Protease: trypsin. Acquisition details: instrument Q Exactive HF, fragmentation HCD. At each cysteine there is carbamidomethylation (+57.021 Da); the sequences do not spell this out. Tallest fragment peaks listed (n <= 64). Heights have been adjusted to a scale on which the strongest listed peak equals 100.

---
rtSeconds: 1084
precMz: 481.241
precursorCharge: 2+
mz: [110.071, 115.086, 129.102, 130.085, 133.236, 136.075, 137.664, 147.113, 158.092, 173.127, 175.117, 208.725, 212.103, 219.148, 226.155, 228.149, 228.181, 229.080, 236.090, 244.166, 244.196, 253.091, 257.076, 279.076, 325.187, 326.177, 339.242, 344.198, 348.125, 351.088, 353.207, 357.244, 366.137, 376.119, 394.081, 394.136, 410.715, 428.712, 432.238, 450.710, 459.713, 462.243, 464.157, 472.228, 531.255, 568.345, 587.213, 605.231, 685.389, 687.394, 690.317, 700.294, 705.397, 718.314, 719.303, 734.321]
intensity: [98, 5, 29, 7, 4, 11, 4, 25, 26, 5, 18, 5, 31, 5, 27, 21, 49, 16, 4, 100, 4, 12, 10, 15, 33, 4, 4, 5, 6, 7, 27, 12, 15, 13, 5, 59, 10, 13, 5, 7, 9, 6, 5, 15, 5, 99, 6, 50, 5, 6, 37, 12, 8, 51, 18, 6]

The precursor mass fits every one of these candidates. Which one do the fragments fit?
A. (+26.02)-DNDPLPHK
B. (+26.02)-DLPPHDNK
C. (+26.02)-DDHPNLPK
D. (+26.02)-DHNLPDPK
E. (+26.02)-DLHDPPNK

C

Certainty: high
Fragment matches: imm H (110.071) | y1-H2O+ (129.102) | y1-NH3+ (130.085) | y1+ (147.113) | int PN (212.103) | y2-H2O+ (226.155) | a2+ (229.080) | y2+ (244.166) | int DH (253.091) | b2+ (257.076) | int PNL (325.187) | y6++ (353.207) | y3+ (357.244) | a3+ (366.137) | b3-H2O+ (376.119) | b3+ (394.136) | y7++ (410.715) | int HPNL (462.243) | precursor-H2O++ (472.228) | y5+ (568.345) | b5-H2O+ (587.213) | b5+ (605.231) | a6+ (690.317) | y6+ (705.397) | b6+ (718.314)